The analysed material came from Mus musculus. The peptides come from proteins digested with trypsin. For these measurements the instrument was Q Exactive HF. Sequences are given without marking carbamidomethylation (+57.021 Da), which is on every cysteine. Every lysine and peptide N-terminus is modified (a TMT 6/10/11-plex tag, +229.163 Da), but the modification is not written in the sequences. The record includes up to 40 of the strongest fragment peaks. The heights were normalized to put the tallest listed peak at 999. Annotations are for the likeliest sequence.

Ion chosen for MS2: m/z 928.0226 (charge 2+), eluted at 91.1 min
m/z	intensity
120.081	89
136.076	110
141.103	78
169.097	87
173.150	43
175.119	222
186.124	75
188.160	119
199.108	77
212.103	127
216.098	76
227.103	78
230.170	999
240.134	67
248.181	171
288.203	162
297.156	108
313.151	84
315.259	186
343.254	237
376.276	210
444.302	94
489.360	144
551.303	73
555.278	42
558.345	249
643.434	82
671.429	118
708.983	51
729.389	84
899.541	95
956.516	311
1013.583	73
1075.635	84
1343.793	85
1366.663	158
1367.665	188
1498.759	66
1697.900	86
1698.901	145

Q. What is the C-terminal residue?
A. Arginine, symbol R.

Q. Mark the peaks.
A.
175.12 y(1)
288.20 y(2)
729.39 y(6)
956.52 y(9)
343.25 b(1)
444.30 b(2)
558.35 b(3)
671.43 b(4)
899.54 b(6)
1013.58 b(8)
315.26 a(1)
643.43 a(4)
313.15 int(PNT)
555.28 int(PNTEL)
230.17 intact tag

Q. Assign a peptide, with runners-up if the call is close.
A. LTNILDGGIPNTELR (confidence 0.90)

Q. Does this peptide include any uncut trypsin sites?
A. Missed sites: 0.

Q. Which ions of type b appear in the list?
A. b1, b2, b3, b4, b6 and b8.

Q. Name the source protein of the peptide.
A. Peroxisomal acyl-coenzyme A oxidase 2 (Acox2, Q9QXD1), residues 36 to 50.

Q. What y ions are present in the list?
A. y1, y2, y6 and y9.